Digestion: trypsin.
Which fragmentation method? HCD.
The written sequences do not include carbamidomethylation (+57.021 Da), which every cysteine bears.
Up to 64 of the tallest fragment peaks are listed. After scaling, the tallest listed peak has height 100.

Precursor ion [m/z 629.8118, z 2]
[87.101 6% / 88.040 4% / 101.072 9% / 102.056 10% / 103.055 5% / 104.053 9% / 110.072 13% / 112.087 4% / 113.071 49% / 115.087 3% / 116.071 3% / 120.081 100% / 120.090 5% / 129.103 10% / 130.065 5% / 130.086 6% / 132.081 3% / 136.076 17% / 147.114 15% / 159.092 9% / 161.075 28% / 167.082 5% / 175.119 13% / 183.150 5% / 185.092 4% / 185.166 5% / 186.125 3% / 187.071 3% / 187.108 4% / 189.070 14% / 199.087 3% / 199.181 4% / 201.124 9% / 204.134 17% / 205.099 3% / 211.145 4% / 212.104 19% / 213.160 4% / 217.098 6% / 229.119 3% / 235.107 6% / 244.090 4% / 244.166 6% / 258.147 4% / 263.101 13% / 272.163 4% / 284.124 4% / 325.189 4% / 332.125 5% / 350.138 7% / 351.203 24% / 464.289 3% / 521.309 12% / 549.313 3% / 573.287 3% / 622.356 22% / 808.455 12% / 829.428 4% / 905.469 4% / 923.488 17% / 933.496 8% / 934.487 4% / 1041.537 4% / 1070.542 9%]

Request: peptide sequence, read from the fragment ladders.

Since the precursor at m/z 629.8118 has charge 2+, its neutral mass is 1257.609 Da.

Starting from water plus a proton (19.018), the y series reads from the C-terminus:
y1 147.114: +128.096 = K
y2 204.134: +57.020 = G
y3 351.203: +147.069 = F
y4 464.289: +113.086 = L/I
y5 521.309: +57.020 = G
y6 622.356: +101.047 = T
y? 808.455: +186.099 = a gap that could be W, or S + V
y? 923.488: +115.033 = D
y? 1070.542: +147.054 = F
Between the last y ion and the whole peptide (MH+): 188.07 = a gap that could be G + M, or S + T

From these steps alone: (188.07 Da)FD(186.099 Da)TGLFGK. I and L are not distinguished.

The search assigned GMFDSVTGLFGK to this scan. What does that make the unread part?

188.07: GM, 188.062 by calculation
186.099: SV, 186.100 by calculation
Its calculated mass is 1257.606 Da, and the precursor gives 1257.609.

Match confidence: 99%
Fragment annotation:
ion	m/z
y1	147.114
y2	204.134
y3	351.203
y4	464.289
y5	521.309
y6	622.356
y8	808.455
y9	923.488
y10	1070.542
b2	189.070
y1-H2O	129.103
y1-NH3	130.086
y2-H2O	186.125
y2-NH3	187.108
y9-H2O	905.469
a2	161.075
int VT	201.124
int FG	205.099
int FD-CO	235.107
int VTG	258.147
int FD	263.101
int TGL	272.163
int FDS-H2O	332.125
int FDS	350.138
imm. D	88.040
imm. M	104.053
imm. F	120.081